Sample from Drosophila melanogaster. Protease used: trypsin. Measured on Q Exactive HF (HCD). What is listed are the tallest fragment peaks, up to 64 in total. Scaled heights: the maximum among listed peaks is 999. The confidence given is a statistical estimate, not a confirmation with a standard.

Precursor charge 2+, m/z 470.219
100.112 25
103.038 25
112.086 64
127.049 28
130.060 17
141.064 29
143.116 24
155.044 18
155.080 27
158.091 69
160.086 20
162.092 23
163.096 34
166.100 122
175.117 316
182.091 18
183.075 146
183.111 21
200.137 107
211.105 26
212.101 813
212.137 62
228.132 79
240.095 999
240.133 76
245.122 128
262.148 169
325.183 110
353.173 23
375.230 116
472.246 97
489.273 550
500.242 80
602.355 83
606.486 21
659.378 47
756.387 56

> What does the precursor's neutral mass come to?
Taking the proton mass 1.00728 off the m/z and then multiplying by 2 gives 938.423 Da.

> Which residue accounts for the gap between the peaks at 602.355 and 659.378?
With a residue mass of 57.021, glycine (G) matches the gap of 57.023.

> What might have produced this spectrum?
(ac)-AS(ph)GINLSR, confident

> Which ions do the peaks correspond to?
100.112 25 ?
103.038 25 ?
112.086 64 R-NH3 immonium
127.049 28 ?
130.060 17 ?
141.064 29 ?
143.116 24 ?
155.044 18 ?
155.080 27 ?
158.091 69 y1-NH3
160.086 20 ?
162.092 23 ?
163.096 34 ?
166.100 122 ?
175.117 316 y1
182.091 18 ?
183.075 146 b2-H3PO4
183.111 21 ?
200.137 107 int(IN-CO)
211.105 26 ?
212.101 813 ?
212.137 62 ?
228.132 79 int(IN)
240.095 999 b3-H3PO4
240.133 76 ?
245.122 128 y2-NH3
262.148 169 y2
325.183 110 ?
353.173 23 ?
375.230 116 y3
472.246 97 y4-NH3
489.273 550 y4
500.242 80 ?
602.355 83 y5
606.486 21 ?
659.378 47 y6
756.387 56 ?

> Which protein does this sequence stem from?
IP04855p (adf, Q9VWR1), residues 2 to 9.

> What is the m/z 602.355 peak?
The peak at m/z 602.355 is the ion y5, which here means the last 5 residues (INLSR), charge 1+.

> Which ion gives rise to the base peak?
The peak at m/z 240.095 comes from b3-H3PO4, that is, the first 3 residues (ASG), charge 1+ after loss of phosphoric acid.